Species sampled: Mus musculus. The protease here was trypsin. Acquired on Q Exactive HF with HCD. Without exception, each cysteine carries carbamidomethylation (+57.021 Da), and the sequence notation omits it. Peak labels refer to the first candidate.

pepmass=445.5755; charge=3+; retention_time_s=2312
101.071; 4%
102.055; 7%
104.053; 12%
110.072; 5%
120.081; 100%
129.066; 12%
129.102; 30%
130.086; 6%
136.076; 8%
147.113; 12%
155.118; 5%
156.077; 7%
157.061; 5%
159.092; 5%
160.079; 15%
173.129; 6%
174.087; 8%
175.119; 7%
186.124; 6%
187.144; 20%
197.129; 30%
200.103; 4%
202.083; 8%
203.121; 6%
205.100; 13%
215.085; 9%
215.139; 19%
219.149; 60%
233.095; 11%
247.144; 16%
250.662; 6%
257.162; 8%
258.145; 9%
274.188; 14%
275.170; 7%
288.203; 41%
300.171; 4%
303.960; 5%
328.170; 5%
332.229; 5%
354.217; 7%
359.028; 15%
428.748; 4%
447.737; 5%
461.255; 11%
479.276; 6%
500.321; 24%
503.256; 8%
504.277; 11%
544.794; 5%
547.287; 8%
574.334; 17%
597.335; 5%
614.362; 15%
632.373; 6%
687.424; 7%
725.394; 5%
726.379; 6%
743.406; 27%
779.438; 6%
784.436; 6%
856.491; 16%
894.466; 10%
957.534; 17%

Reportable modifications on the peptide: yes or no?
No, nothing to report.

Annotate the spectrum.
147.113 (y(1) +K) | 332.229 (y(3) +GK) | 500.321 (y(5) +PA) | 250.662 (y(5)++) | 614.362 (y(6) +N) | 743.406 (y(7) +E) | 856.491 (y(8) +I) | 428.748 (y(8)++) | 957.534 (y(9) +T) | 479.276 (y(9)++) | 544.794 (y(10)++ +M) | 247.144 (b(2) +FV) | 129.102 (y(1)-H2O) | 130.086 (y(1)-NH3) | 597.335 (y(6)-NH3) | 725.394 (y(7)-H2O) | 726.379 (y(7)-NH3) | 219.149 (a(2)) | 101.071 (int(AG-CO)) | 129.066 (int(AG)) | 186.124 (int(GK)) | 187.144 (int(TI-CO)) | 197.129 (int(TI-H2O)) | 205.100 (int(MT-CO)) | 215.085 (int(MT-H2O)) | 215.139 (int(TI)) | 233.095 (int(MT)) | 257.162 (int(AGK)) | 354.217 (int(PAGK)) | 102.055 (imm(E)) | 104.053 (imm(M)) | 120.081 (imm(F))

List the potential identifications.
- FVMTIENPAGKK: very strong
Likely co-fragmented peptide: EIAQDFKTDLR, 3+, precursor 445.90. Ions: 175.119 (y(1)) | 288.203 (y(2)) | 504.277 (y(4)) | 632.373 (y(5)) | 779.438 (y(6)) | 894.466 (y(7))